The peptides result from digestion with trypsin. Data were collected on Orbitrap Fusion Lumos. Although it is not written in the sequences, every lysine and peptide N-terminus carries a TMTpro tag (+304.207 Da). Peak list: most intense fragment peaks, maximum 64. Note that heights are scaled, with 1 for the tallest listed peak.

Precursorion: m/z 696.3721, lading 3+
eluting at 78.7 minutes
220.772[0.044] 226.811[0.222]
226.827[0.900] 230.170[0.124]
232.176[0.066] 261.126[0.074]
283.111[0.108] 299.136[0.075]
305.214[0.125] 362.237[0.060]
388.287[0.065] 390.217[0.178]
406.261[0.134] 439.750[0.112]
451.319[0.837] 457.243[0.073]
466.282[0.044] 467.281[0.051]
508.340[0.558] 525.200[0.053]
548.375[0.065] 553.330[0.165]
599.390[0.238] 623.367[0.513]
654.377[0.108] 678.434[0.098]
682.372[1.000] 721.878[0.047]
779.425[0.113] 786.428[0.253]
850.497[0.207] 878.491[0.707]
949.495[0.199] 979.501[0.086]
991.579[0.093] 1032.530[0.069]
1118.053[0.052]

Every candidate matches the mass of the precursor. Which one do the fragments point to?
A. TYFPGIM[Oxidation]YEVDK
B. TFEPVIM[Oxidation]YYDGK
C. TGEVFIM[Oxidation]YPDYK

Answer B: TFEPVIM[Oxidation]YYDGK.

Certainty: 99%
Explained peaks:
  451.319 y1
  508.340 y2
  623.367 y3
  786.428 y4
  949.495 y5
  406.261 b1
  553.330 b2
  682.372 b3
  779.425 b4
  878.491 b5
  991.579 b6
  1032.530 y6-64
  654.377 a3
  850.497 a5
  261.126 int IM[Oxidation]
  305.214 intact tag